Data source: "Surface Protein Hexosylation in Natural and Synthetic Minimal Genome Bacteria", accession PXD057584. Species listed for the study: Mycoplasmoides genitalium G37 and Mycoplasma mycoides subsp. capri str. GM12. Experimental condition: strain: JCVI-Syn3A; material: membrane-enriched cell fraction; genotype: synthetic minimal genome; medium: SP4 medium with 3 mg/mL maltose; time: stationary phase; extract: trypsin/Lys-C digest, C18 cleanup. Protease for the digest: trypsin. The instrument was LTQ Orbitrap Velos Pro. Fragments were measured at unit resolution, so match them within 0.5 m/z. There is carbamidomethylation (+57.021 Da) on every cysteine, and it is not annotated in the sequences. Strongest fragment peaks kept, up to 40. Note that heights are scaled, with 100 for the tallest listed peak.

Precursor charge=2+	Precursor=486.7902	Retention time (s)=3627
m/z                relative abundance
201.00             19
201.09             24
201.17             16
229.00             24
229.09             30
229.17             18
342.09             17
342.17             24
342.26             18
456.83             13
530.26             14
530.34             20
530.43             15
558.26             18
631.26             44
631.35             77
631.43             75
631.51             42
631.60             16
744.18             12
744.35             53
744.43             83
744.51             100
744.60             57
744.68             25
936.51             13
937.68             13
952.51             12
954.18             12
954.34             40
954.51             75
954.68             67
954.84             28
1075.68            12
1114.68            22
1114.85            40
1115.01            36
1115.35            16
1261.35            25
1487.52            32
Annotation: 201.00 a2 or y2-NH3 | 229.09 b2 | 342.17 b3 | 530.34 y5 | 631.35 y6 | 744.51 y7
Likeliest peptide: DLLTLQAAK - 0.50
Measured neutral mass: 971.566 Da